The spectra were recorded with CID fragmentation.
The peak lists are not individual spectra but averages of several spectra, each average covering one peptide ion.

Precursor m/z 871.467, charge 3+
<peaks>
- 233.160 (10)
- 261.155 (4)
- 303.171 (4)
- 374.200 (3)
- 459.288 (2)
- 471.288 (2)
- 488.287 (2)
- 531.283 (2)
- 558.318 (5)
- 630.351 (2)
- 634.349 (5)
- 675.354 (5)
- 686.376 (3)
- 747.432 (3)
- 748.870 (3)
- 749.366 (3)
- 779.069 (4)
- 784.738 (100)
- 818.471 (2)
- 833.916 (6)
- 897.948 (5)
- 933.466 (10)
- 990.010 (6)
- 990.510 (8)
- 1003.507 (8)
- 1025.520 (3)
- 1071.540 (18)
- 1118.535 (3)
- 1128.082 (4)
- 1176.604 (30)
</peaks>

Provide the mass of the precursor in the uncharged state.
2611.379 Da [(m/z − 1.00728) × 3].

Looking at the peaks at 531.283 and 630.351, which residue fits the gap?
gap=99.068; residue=valine (V); residue mass=99.068

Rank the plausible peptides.
FIPIYLAQGILQHDPFEVLDQR, probability 0.99

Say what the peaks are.
303.171 = y2 +QR | 531.283 = y4 +LD | 630.351 = y5 +V | 1003.507 = y8 +PFE | 1118.535 = y9 +D | 748.870 = y12^2+ +LQH | 833.916 = y14^2+ +GI | 897.948 = y15^2+ +Q | 933.466 = y16^2+ +A | 990.010 = y17^2+ +L | 1071.540 = y18^2+ +Y | 1128.082 = y19^2+ +I | 1176.604 = y20^2+ +P | 784.738 = y20^3+ | 261.155 = b2 +FI | 471.288 = b4 +PI | 634.349 = b5 +Y | 747.432 = b6 +L | 818.471 = b7 +A | 233.160 = a2 | 374.200 = internal PIY | 558.318 = internal PIYLA | 686.376 = internal PIYLAQ | 749.366 = y12^2+ M+1 | 990.510 = y17^2+ M+1